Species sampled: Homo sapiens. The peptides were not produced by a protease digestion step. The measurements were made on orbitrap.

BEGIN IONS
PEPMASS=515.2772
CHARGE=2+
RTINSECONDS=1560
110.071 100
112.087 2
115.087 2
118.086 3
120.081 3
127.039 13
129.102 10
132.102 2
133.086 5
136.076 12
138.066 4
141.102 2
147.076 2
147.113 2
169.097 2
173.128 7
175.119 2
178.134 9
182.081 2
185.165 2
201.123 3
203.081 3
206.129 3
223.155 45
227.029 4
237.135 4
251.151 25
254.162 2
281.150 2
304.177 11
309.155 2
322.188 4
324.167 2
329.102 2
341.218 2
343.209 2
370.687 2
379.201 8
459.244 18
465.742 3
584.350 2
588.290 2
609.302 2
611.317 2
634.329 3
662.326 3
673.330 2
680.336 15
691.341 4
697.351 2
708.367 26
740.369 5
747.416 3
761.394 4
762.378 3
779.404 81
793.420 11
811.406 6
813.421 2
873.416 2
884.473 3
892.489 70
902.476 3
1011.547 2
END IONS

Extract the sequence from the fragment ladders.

The precursor sits at m/z 515.2772 with charge 2+, so the neutral mass is 1028.540 Da.

From the C-terminus, the y series, with water plus one proton (19.018) as its origin:
y1 118.086: +99.068 = V
y2 281.150: +163.064 = Y
y? 611.317: +330.167 = residues not identified by this step
y? 708.367: +97.050 = P
y? 779.404: +71.037 = A
y? 892.489: +113.085 = L/I
The last y ion falls 137.06 short of MH+, which corresponds to H

b ions, from the N-terminus, starting at a proton (1.007):
b2 251.151: +250.144 = tentatively H + L/I, order unknown
b3 322.188: +71.037 = A

Putting the steps together: HLAP[330.167 Da]YV. This is not a full sequence. L stands for leucine or isoleucine, which have the same mass.

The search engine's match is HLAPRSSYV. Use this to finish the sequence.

330.167 Da is RSS, whose residues add up to 330.165.
Total: 1028.540 Da calculated, 1028.540 Da from the precursor.

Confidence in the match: almost certain
Ion assignments: 110.071 [immonium H], 112.087 [immonium R-NH3], 118.086 [y1+], 136.076 [immonium Y], 141.102 [AP-CO internal], 169.097 [AP internal], 223.155 [a2+], 251.151 [b2+], 254.162 [PR internal], 281.150 [y2+], 304.177 [b3-H2O+], 322.188 [b3+], 611.317 [y5+], 691.341 [y6-NH3+], 708.367 [y6+], 761.394 [y7-H2O+], 762.378 [y7-NH3+], 779.404 [y7+], 892.489 [y8+]